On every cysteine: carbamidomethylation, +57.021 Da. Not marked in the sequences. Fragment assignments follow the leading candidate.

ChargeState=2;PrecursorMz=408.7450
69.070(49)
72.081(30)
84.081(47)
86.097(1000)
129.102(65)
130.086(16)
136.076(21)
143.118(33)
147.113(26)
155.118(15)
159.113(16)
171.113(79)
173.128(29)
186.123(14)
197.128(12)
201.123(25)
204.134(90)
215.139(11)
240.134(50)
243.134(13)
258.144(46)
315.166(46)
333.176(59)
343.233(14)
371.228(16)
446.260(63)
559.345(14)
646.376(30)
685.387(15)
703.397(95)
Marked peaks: 147.113 -> y1; 204.134 -> y2; 446.260 -> y4; 559.345 -> y5; 646.376 -> y6; 703.397 -> y7; 171.113 -> b2; 258.144 -> b3; 371.228 -> b4; 129.102 -> y1-H2O; 130.086 -> y1-NH3; 186.123 -> y2-H2O; 685.387 -> y7-H2O; 240.134 -> b3-H2O; 143.118 -> a2; 343.233 -> a4; 173.128 -> int(SI-CO); 201.123 -> int(SI); 215.139 -> int(IE-CO); 243.134 -> int(IE); 84.081 -> imm K-NH3; 86.097 -> imm L/I
Match: IGSIEIGK
ID confidence: probable
Other possibilities: IGSIIEGK, unlikely
Mods: none
Chemical formula: C36H65N9O12
Calculated monoisotopic mass: 815.4753 Da
Precursor error: +0.2 ppm
Intensity explained: 88%
Bonds covered: 6 of 7
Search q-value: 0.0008
Species: Tepidimicrobium xylanilyticum
Observed mass: 815.475 Da

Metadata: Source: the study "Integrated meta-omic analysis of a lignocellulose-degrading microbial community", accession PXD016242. Conditions of this sample: organism: SEM1b microbial consortium (Ruminiclostridium thermocellum, Coprothermobacter proteolyticus, Methanothermobacter thermautotrophicus and others); material: cells from culture; medium: spruce cellulose medium; time: 23 h. Proteolysis: trypsin. Spectra were recorded on Q Exactive using HCD fragmentation.